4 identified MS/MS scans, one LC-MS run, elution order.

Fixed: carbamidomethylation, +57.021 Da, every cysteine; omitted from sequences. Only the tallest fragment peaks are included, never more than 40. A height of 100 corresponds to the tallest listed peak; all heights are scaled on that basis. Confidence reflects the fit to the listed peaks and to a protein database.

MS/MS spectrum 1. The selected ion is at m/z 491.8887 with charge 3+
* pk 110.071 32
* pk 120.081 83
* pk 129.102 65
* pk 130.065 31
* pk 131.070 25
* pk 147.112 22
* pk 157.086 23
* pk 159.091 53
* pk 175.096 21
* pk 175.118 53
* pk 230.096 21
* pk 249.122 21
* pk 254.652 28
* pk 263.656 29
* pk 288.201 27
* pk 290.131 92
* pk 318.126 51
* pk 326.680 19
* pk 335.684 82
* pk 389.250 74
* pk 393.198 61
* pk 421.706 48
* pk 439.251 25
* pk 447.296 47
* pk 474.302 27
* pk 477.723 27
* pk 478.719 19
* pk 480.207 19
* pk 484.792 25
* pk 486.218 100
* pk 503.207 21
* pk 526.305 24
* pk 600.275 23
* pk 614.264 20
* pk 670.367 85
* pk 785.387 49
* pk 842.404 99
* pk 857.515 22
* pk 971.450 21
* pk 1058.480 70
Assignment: (+42.01)-GMWSEGNGSHTIR
Confidence in the match: 90%
Calculated monoisotopic mass: 1472.6467 Da; Precursor neutral mass: 1472.644 Da; Order taken from the database: G1-N7, G8-S9
Annotated peaks:
m/z 110.071: Imm-H
m/z 159.091: Imm-W
m/z 175.118: y(1)
m/z 254.652: y(4)-H2O^2
m/z 263.656: y(4)^2
m/z 288.201: y(2)
m/z 326.680: y(6)-H2O^2
m/z 335.684: y(6)^2
m/z 389.250: y(3)
m/z 486.218: prec-NH3^3
m/z 526.305: y(4)
m/z 670.367: y(6)

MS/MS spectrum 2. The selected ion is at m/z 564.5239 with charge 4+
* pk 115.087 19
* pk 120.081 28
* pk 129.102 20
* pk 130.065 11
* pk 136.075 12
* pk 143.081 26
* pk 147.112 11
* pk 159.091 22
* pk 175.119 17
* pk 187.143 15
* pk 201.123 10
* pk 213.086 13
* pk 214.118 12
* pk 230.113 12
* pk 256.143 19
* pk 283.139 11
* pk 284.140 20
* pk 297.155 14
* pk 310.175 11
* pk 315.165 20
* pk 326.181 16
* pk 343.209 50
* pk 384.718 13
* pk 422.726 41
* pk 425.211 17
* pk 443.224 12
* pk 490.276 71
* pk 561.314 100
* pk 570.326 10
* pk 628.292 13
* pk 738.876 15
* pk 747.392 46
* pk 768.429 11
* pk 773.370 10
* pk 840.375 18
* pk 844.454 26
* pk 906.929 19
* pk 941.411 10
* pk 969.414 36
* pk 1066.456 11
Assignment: AAATQPDAKDTPDEPWAFPAR
Confidence in the match: 99%
Calculated monoisotopic mass: 2254.0655 Da; Precursor neutral mass: 2254.066 Da; Order taken from the database: P6-E14, P19-A20
Annotated peaks:
m/z 115.087: a(2)
m/z 120.081: Imm-F
m/z 143.081: b(2)
m/z 159.091: Imm-W
m/z 175.119: y(1)
m/z 213.086: internal PD
m/z 214.118: b(3)
m/z 230.113: internal TQ
m/z 256.143: internal PW-CO
m/z 284.140: internal PW
m/z 297.155: b(4)-H2O
m/z 315.165: b(4)
m/z 326.181: y(3)-NH3
m/z 343.209: y(3)
m/z 422.726: y(7)^2
m/z 425.211: b(5)-H2O
m/z 443.224: b(5)
m/z 490.276: y(4)
m/z 561.314: y(5)
m/z 628.292: internal PDAKDT
m/z 747.392: y(6)
m/z 906.929: y(16)^2

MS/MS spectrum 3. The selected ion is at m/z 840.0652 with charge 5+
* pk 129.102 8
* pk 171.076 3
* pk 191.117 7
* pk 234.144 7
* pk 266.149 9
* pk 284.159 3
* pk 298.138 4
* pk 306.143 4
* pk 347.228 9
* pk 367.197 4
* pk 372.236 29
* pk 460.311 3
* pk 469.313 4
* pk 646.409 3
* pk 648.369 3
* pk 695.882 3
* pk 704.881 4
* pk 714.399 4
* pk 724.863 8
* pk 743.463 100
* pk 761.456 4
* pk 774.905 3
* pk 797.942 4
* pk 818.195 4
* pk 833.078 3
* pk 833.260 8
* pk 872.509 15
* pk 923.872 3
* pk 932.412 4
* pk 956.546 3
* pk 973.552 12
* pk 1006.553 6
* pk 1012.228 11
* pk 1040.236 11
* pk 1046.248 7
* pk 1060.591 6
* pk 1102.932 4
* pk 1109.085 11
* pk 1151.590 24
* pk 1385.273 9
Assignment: AFSLKTISTSDPAEVLVKNSQPIKTLPPATSTEPSVILSK with an M+1 precursor
Confidence in the match: 90%
Calculated monoisotopic mass: 4194.3039 Da; Precursor neutral mass: 4195.290 Da (M+1 peak); Order taken from the database: A1-S3, L4-T6, S8-D11, P12-E14, V15-Q21, P22-L26, P27-A29, S35-V36, S39-K40
Annotated peaks:
m/z 129.102: y(1)-H2O
m/z 191.117: a(2)
m/z 234.144: y(2)
m/z 266.149: internal PPA
m/z 284.159: internal PSV
m/z 298.138: internal PAE
m/z 306.143: b(3)
m/z 347.228: y(3)
m/z 367.197: internal PPAT
m/z 372.236: y(7)^2
m/z 460.311: y(4)
m/z 646.409: y(6)
m/z 648.369: b(6)
m/z 704.881: y(14)-H2O^2
m/z 724.863: b(14)^2
m/z 743.463: y(7)
m/z 761.456: b(7)
m/z 872.509: y(8)
m/z 973.552: y(9)
m/z 1012.228: b(29)^3
m/z 1060.591: y(10)
m/z 1109.085: b(21)^2
m/z 1151.590: b(11)
m/z 1385.273: b(26)^2

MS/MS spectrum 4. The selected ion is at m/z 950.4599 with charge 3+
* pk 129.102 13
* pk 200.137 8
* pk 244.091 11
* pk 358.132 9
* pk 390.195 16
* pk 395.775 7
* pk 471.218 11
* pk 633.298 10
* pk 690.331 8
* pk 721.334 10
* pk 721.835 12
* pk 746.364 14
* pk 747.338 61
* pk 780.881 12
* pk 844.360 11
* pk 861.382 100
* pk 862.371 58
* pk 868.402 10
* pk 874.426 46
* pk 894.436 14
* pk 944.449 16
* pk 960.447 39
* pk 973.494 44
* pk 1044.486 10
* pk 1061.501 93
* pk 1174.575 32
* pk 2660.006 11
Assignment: SGKGDSTLQVSSGLNENLTVNGGGWNEK with an M+1 precursor
Confidence in the match: 90%
Calculated monoisotopic mass: 2847.3635 Da; Precursor neutral mass: 2848.358 Da (M+1 peak); Order taken from the database: S1-L8, S11-E16, G24-W25, N26-K28
Annotated peaks:
m/z 129.102: y(1)-H2O
m/z 244.091: internal NE
m/z 358.132: internal NEN
m/z 390.195: y(3)
m/z 471.218: internal LNEN
m/z 633.298: y(5)
m/z 690.331: y(6)
m/z 746.364: b(8)
m/z 747.338: y(7)
m/z 780.881: b(16)^2
m/z 844.360: y(8)-NH3
m/z 861.382: y(8)
m/z 874.426: b(9)
m/z 894.436: b(18)^2
m/z 944.449: prec-NH3^3
m/z 960.447: y(9)
m/z 973.494: b(10)
m/z 1044.486: y(10)-NH3
m/z 1061.501: y(10)
m/z 1174.575: y(11)

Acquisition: The specimen is from Homo sapiens. Proteins were proteolysed with trypsin. Fragmentation = HCD.